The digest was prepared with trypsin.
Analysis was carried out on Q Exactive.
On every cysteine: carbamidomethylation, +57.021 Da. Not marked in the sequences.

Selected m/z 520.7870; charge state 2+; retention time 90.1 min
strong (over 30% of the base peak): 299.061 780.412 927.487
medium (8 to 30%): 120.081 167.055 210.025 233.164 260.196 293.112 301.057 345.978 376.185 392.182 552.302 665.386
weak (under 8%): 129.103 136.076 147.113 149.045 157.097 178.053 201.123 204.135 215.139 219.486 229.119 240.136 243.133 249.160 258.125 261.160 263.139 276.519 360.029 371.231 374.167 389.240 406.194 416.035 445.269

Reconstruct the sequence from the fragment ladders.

From precursor m/z 520.7870 and charge 2+, the neutral mass comes to 1039.559 Da.

y series from the C-terminal end, starting value H2O + H+ (19.018):
y1 147.113: +128.095 = K
y2 260.196: +113.083 = L/I
y3 389.240: +129.044 = E
y4 552.302: +163.062 = Y
y5 665.386: +113.084 = L/I
y6 780.412: +115.026 = D
y7 927.487: +147.075 = F
Intact peptide (MH+) less the final y ion: 113.08 = L/I

Take a proton (1.007) as the start and read the b series from the N-terminus:
b2 261.160: +260.153 = possibly F + L/I
b3 376.185: +115.025 = D

The matched peptide reads LFDIYEIK and has a calculated mass of 1039.559 Da. The ladders do not distinguish L from I.

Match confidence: near certain
Fragment ions:
- 147.11: y1
- 260.20: y2
- 389.24: y3
- 552.30: y4
- 665.39: y5
- 780.41: y6
- 927.49: y7
- 261.16: b2
- 376.19: b3
- 129.10: y1-H2O
- 371.23: y3-H2O
- 233.16: a2
- 201.12: internal DI-CO
- 215.14: internal EI-CO
- 229.12: internal DI
- 243.13: internal EI
- 293.11: internal YE
- 392.18: internal DIY
- 406.19: internal IYE
- 120.08: immonium F
- 136.08: immonium Y